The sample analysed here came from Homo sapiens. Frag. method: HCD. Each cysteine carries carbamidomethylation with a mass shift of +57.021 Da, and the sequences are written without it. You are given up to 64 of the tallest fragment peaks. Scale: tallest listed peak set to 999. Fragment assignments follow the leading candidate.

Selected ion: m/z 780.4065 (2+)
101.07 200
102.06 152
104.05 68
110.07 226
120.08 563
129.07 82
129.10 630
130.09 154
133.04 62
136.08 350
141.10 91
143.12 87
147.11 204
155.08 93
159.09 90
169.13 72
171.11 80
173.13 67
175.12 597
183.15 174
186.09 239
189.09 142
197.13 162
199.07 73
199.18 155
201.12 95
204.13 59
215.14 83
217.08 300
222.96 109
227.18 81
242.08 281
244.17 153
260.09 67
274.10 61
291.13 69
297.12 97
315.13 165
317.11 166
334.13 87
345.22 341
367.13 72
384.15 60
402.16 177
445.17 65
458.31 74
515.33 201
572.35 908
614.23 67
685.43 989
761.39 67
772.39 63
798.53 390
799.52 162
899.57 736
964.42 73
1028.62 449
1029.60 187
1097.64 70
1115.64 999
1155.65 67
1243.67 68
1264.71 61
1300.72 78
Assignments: immonium Q at 101.07, immonium E at 102.06, internal-LG-CO at 143.12, internal-LG at 171.11, y1 at 175.12, internal-GQ at 186.09, internal-SE-CO at 189.09, internal-TI-H2O at 197.13, internal-SE-H2O at 199.07, internal-IL-CO at 199.18, internal-TI at 215.14, internal-SE at 217.08, internal-IL at 227.18, b2-H2O at 242.08, b2 at 260.09, internal-EGQ-H2O at 297.12, internal-EGQ at 315.13, b3 at 317.11, y3 at 345.22, internal-EGQS at 402.16, b4 at 445.17, y4 at 458.31, y5 at 515.33, y6 at 572.35, y7 at 685.43, y8 at 798.53, y9 at 899.57, y10 at 1028.62, y11-H2O at 1097.64, y11 at 1115.64, y13 at 1300.72
Suggested sequence: [Carbamyl]-SEGQSETILGGLGLR, secure
Modified residues: carbamylation on the N-terminus
Molecular formula: C64H110N20O25
Calculated monoisotopic mass: 1558.7951 Da
Explained intensity: 66%
Bonds covered: 12 of 14
Neutral mass: 1558.798 Da